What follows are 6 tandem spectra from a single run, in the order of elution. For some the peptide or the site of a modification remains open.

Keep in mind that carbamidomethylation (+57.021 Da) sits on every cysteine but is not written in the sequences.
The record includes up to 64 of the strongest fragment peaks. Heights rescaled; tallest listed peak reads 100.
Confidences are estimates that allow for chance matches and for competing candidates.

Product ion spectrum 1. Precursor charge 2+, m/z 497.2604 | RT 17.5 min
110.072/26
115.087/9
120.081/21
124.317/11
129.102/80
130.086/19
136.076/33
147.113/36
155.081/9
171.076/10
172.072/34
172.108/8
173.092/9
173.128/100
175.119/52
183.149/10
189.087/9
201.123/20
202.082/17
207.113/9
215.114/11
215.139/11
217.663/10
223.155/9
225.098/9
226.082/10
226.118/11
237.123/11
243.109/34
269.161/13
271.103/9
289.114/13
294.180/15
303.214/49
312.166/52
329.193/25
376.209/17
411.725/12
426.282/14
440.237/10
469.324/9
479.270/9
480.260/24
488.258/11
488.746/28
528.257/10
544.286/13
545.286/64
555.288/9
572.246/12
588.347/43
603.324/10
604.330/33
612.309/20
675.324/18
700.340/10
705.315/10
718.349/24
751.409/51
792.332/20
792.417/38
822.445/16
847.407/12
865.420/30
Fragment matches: 110.072 immonium H, 120.081 immonium F, 129.102 y1-H2O+, 130.086 y1-NH3+, 147.113 y1+, 294.180 y2+, 488.258 precursor-H2O++, 488.746 precursor-NH3++, 528.257 b4+, 603.324 y5+, 700.340 b6+, 718.349 y6+, 847.407 b7+, 865.420 y7+
Call: KFDHTAFK, probable, 90%
From protein: Aldehyde dehydrogenase (A0A0F7SJ37) | Residues whose order the peaks leave open: T5-A6
Further peaks fit a co-eluting peptide: NGAYGLDKR, charge 2, m/z 497.26; its peaks: 172.072 b2+, 175.119 y1+, 243.109 b3+, 303.214 y2+, 588.347 y5+, 751.409 y6+, 822.445 y7+

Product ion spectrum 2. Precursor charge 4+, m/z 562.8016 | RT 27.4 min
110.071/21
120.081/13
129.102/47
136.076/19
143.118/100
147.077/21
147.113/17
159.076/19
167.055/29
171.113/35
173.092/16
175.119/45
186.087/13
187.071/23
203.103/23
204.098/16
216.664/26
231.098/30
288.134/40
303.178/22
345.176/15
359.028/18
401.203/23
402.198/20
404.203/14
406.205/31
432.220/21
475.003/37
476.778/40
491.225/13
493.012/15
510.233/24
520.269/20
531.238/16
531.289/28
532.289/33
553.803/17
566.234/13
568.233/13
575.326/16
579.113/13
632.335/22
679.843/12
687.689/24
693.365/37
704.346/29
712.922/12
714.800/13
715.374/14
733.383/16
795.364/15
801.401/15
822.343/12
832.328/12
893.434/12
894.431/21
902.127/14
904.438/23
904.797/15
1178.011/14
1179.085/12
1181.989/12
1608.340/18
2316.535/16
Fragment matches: 110.071 immonium H, 143.118 a2+, 171.113 b2+, 175.119 y1+, 303.178 y2+, 432.220 y3+, 531.289 y4+, 575.326 b6-NH3+, 632.335 y5+, 693.365 y18+++, 715.374 y6-H2O+, 733.383 y6+
Call: AVGKVHPDK[GG]LNAGNTTVEQR, possible, 45%; else AVGK[GG]VHPDKLNAGNTTVEQR, possible, 40%
The peaks do not settle the modification site.
From protein: Auxilin-like protein and related proteins containing DnaJ domain (A0A0F7SK25)

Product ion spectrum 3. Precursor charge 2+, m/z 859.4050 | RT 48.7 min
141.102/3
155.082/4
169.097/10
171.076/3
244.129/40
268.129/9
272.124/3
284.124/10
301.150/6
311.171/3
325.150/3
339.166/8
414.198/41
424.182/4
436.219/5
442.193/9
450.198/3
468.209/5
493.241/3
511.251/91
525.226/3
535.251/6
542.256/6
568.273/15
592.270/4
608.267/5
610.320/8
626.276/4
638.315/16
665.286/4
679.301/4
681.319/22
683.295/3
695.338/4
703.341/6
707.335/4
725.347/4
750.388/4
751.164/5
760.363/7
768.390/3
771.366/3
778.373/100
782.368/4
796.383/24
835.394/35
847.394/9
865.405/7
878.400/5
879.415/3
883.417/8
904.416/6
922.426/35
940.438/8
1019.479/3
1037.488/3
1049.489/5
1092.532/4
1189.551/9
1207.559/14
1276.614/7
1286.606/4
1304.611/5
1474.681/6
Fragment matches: none made
Call: no peptide assigned

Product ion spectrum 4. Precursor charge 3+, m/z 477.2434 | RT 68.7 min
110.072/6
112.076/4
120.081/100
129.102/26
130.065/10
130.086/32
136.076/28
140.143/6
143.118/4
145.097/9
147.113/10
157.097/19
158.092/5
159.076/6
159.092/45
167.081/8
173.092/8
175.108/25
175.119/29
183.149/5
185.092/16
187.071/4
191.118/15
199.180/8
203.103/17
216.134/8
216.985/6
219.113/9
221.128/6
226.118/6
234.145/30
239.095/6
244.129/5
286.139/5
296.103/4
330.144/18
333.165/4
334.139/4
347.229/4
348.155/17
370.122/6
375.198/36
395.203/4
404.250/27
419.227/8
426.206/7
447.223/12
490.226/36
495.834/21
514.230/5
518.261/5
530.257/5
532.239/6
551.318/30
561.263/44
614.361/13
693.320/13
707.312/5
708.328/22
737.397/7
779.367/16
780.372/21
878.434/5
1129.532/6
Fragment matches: 120.081 immonium F, 129.102 y1-H2O+, 130.086 y1-NH3+, 136.076 immonium Y, 145.097 a2+, 147.113 y1+, 159.092 immonium W, 173.092 b2+, 216.134 y2-H2O+, 234.145 y2+, 347.229 y3+, 404.250 y4+, 530.257 b5+, 551.318 y5+, 693.320 b6+, 737.397 y6+
Call: ATDKNYWFGISK, confident, 99%
From protein: Mitochondrial F1F0-ATP synthase, subunit g/ATP20 (A0A0F7SHX1) | Residues whose order the peaks leave open: A1-T2, D3-N5

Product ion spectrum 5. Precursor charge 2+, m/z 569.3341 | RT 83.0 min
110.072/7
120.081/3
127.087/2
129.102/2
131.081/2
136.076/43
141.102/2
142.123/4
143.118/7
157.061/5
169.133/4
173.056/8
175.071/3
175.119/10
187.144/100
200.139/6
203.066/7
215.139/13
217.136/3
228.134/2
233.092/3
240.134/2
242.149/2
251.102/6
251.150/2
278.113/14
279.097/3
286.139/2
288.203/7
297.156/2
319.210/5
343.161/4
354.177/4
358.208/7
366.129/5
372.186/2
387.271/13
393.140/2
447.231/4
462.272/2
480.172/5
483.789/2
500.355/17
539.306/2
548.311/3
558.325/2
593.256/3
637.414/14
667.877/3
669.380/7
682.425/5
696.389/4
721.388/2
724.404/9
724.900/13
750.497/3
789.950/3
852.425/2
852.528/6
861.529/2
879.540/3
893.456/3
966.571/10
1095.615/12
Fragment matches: none made
Call: none found

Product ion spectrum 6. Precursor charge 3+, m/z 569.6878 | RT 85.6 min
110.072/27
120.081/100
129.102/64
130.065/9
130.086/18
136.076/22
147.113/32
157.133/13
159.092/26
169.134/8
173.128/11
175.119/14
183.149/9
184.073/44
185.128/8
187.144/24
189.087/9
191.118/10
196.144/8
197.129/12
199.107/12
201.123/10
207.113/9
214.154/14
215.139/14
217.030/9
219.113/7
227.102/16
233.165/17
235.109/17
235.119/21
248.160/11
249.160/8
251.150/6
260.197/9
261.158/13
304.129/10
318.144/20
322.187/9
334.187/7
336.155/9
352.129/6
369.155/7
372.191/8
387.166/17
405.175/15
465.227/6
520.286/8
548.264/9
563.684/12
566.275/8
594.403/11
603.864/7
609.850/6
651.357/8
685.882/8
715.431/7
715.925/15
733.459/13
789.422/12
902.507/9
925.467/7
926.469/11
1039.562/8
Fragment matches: 110.072 immonium H, 120.081 immonium F, 129.102 y1-H2O+, 130.086 y1-NH3+, 147.113 y1+, 187.144 y3++, 214.154 a2+, 260.197 y2+, 372.191 b3-NH3+, 563.684 precursor-H2O+++, 594.403 y10++, 609.850 b10-NH3++, 715.431 b12-H2O++, 715.925 b12-NH3++, 733.459 y12++
Call: QIFMVHLRPLVLIK, likely, 80%; else something else, unlikely, 20%

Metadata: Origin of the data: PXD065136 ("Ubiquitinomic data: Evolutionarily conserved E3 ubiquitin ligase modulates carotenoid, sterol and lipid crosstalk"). Sample origin: Phaffia rhodozyma. Sample details: strain: CBS 6938; genotype: wild type; material: cells; time: 12 h culture; extract: K-ε-GG ubiquitin remnant peptide enrichment. Protease: trypsin. Setup: Q Exactive HF-X, HCD.